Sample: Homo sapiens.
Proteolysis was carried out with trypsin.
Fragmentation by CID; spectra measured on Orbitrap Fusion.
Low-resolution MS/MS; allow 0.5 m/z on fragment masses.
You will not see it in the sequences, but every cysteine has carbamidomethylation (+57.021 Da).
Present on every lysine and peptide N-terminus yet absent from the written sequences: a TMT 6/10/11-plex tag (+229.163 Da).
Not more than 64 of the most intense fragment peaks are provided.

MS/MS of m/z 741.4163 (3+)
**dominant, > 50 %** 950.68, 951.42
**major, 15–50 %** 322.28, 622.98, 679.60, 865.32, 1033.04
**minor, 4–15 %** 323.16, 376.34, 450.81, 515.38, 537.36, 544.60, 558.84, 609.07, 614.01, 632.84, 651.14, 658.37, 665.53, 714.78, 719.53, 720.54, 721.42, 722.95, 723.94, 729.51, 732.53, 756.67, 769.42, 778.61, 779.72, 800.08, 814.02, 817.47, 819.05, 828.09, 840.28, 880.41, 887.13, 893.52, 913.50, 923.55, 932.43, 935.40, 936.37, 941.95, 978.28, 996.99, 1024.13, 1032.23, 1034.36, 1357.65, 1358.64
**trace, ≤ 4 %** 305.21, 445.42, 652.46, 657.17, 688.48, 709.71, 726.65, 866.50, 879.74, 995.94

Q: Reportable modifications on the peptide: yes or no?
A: Negative.

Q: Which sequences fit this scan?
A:
1. EALKESQLPTVMDFR, very strong, 99%

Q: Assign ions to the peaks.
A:
322.28,y2
865.32,y7
840.28,y12(2+)
932.43,y14(2+)
450.81,b4(2+)
558.84,b6(2+)
622.98,b7(2+)
1357.65,b8
679.60,b8(2+)
778.61,b10(2+)
828.09,b11(2+)
893.52,b12(2+)
951.42,b13(2+)
923.55,y14-H2O(2+)
769.42,b10-H2O(2+)
515.38,b5(2+) or a3
866.50,y7 13C
1358.64,b8 13C